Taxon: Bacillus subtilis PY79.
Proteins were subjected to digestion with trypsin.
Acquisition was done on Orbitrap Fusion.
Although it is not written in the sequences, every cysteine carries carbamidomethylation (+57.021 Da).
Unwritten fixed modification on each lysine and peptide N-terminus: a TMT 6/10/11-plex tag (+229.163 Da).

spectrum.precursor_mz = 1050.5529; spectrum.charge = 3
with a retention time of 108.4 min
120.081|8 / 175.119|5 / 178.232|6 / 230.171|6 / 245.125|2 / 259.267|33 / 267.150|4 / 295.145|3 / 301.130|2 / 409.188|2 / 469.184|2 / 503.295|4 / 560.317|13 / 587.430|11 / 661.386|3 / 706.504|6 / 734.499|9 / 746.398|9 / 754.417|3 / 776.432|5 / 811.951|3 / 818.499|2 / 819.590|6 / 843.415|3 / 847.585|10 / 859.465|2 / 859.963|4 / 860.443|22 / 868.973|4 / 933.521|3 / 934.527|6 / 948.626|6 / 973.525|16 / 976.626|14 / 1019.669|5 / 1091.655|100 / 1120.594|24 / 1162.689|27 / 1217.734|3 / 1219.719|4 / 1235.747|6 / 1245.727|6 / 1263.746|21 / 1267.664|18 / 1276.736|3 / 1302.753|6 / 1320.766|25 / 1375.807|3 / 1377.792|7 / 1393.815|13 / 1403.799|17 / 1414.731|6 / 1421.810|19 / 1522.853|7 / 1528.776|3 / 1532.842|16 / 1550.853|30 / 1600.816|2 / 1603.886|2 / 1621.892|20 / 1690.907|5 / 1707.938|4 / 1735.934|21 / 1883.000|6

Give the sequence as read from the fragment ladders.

The precursor sits at m/z 1050.5529 with charge 3+, so the neutral mass is 3148.637 Da.

Series: y; read from: C-terminus; start: water plus a proton (19.018):
y1 175.119: +156.101 = R
y ion 503.295: +328.176 = an unassigned stretch
y ion 560.317: +57.022 = G
y ion 746.398: +186.081 = W
y ion 860.443: +114.045 = N
y ion 973.525: +113.082 = L/I
y ion 1120.594: +147.069 = F
y ion 1267.664: +147.070 = F
y ion 1414.731: +147.067 = F
y ion 1528.776: +114.045 = N
Whole peptide (MH+) minus the last y ion: 1620.87 = an unassigned stretch

We read the b series from the N-terminus, starting from a proton (1.007):
b1 587.430: +586.423 = K(+229.16) with the terminal +229.16
b2 734.499: +147.069 = F
b3 847.585: +113.086 = L/I
b4 976.626: +129.041 = E
b5 1091.655: +115.029 = D
b6 1162.689: +71.034 = A
b7 1263.746: +101.057 = T
b8 1320.766: +57.020 = G
b9 1421.810: +101.044 = T
b10 1550.853: +129.043 = E
b11 1621.892: +71.039 = A
b12 1735.934: +114.042 = N
b13 1883.000: +147.066 = F

Partial sequence: KFLEDATGTEANFFFLNWG(328.176 Da)R. Any L could be I.

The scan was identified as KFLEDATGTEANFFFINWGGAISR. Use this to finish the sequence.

328.176 = GAIS (calculated 328.175)
Whole peptide: calculated 3148.639 Da, measured 3148.637.

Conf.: secure, 99%
What each peak is: y1 +R 175.119, y5 503.295, y6 +G 560.317, y7 +W 746.398, y8 +N 860.443, y9 +I 973.525, y10 +F 1120.594, y11 +F 1267.664, y12 +F 1414.731, y13 +N 1528.776, b1 +K 587.430, b2 +F 734.499, b3 +L 847.585, b4 +E 976.626, b5 +D 1091.655, b6 +A 1162.689, b7 +T 1263.746, b8 +G 1320.766, b9 +T 1421.810, b10 +E 1550.853, b11 +A 1621.892, b12 +N 1735.934, b13 +F 1883.000, y2-NH3 245.125, y8-NH3 843.415, b7-H2O 1245.727, b8-H2O 1302.753, b9-H2O 1403.799, b10-H2O 1532.842, b11-H2O 1603.886, b12-H2O 2+ 859.465, b12-NH3 2+ 859.963, a2 706.504, a3 819.590, a4 948.626, a7 1235.747, a9 1393.815, a10 1522.853, a12 1707.938, internal-FF-CO 267.150, internal-FF 295.145, internal-NW 301.130, internal-NFF 409.188, immonium F 120.081, tag ion 230.171